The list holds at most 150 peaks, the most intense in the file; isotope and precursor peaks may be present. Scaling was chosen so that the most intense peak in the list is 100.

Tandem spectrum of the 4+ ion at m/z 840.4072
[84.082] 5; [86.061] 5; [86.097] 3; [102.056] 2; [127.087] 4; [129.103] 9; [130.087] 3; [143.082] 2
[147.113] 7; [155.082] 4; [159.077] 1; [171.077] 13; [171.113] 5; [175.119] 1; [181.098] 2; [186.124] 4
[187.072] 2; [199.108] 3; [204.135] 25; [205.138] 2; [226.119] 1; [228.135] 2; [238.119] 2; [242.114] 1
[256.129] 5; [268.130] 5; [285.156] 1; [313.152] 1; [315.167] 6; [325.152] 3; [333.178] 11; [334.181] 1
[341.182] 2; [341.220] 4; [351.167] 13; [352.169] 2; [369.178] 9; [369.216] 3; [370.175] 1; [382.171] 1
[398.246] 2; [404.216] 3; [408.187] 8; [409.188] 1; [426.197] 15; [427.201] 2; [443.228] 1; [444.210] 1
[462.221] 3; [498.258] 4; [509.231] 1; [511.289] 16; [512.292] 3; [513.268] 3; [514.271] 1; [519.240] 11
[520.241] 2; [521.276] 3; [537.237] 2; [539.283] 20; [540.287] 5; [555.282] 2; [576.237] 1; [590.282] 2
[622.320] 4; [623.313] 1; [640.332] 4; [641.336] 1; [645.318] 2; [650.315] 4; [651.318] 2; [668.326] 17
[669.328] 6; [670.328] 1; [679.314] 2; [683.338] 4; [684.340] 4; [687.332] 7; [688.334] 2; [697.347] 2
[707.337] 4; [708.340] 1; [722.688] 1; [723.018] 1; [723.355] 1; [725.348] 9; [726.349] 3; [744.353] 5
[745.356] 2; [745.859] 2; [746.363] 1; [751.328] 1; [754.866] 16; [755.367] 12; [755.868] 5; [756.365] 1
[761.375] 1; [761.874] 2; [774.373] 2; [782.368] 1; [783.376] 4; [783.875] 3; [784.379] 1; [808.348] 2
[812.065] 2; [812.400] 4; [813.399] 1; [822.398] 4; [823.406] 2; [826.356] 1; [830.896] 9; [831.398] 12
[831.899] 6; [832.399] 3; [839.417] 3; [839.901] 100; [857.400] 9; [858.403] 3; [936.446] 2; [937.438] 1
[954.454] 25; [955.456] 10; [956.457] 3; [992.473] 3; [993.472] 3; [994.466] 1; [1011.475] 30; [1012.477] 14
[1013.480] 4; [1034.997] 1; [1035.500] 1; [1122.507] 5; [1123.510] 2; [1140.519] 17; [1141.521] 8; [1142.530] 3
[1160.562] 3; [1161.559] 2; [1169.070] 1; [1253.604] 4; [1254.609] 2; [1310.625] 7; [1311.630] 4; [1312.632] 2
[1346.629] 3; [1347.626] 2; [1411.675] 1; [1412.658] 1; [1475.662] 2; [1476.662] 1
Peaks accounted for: 84.082 = Imm-K-NH3 | 86.097 = Imm-L/I | 102.056 = Imm-E | 129.103 = y1-H2O | 130.087 = y1-NH3 | 147.113 = y1 | 186.124 = y2-H2O | 204.135 = y2 | 205.138 = y2 isotope | 226.119 = internal-GPA | 242.114 = internal-GAP(+15.99) | 268.130 = internal-GPP(+15.99) | 313.152 = internal-AGAP(+15.99) | 315.167 = y3-H2O | 325.152 = internal-GPP(+15.99)G | 333.178 = y3 | 334.181 = y3 isotope | 370.175 = internal-QGPS | 444.210 = y4-H2O | 462.221 = y4 | 519.240 = y5 | 520.241 = y5 isotope | 590.282 = y6 | 687.332 = y7 | 688.334 = y7 isotope | 744.353 = y8 | 745.356 = y8 isotope | 746.363 = y8 2nd isotope | 857.400 = y9 | 858.403 = y9 isotope | 936.446 = y10-H2O | 937.438 = y10-NH3 | 954.454 = y10 | 955.456 = y10 isotope | 956.457 = y10 2nd isotope | 1011.475 = y11 | 1012.477 = y11 isotope | 1013.480 = y11 2nd isotope | 1411.675 = b17 | 1475.662 = y16-H2O | 1476.662 = y16-H2O isotope
Hits: {"GANGAP(+15.99)GIAGAP(+15.99)GFP(+15.99)GARGPSGP(+15.99)QGPSGPP(+15.99)GPAGEEGK": 0.10, "GANGAP(+15.99)GIAGAP(+15.99)GFP(+15.99)GARGPSGPQGP(+15.99)SGPP(+15.99)GPAGEEGK": 0.10, "GANGAP(+15.99)GIAGAP(+15.99)GFP(+15.99)GARGP(+15.99)SGPQGPSGPP(+15.99)GPAGEEGK": 0.10}

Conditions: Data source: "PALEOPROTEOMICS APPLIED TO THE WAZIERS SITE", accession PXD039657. Experimental condition: material: ancient bone (Pleistocene); extract: eFASP tryptic digest. Proteolysis was carried out with trypsin. Instrument of acquisition: Q Exactive Plus.